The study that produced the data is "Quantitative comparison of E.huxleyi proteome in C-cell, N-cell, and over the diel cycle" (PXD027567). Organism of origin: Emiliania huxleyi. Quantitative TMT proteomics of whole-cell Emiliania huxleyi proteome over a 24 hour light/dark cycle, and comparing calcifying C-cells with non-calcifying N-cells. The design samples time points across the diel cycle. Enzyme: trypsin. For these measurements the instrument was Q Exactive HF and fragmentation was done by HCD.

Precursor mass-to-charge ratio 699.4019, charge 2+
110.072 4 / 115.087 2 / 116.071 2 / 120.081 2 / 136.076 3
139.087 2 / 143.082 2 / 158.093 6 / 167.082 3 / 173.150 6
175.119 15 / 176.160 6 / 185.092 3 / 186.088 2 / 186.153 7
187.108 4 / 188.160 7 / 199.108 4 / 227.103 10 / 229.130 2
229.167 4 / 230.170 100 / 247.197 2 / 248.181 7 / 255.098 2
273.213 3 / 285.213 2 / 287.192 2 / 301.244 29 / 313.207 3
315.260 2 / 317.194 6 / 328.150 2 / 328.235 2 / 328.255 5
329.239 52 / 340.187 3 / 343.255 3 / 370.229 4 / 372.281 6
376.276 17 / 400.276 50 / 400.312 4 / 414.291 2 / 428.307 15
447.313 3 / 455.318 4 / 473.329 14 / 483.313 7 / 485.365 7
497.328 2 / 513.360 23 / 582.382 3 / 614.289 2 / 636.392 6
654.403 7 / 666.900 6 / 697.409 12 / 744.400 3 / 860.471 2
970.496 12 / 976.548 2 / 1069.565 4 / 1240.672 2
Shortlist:
1) [TMT6plex]-VVPEINAEAAR (0.99)
Intensity explained: 50%
Backbone bonds with an ion: 5 of 10
Peptide ends: one end was not made by the enzyme
Order not shown by the fragments: P3-E4, I5-E8
Labelled peaks: 175.119 y1 | 317.194 y3 | 744.400 y7 | 970.496 y9 | 1069.565 y10 | 329.239 b1 | 428.307 b2 | 654.403 b4 | 158.093 y1-NH3 | 229.130 y2-NH3 | 614.289 y6-NH3 | 636.392 b4-H2O | 301.244 a1 | 400.312 a2 | 340.187 int PEI | 230.170 intact tag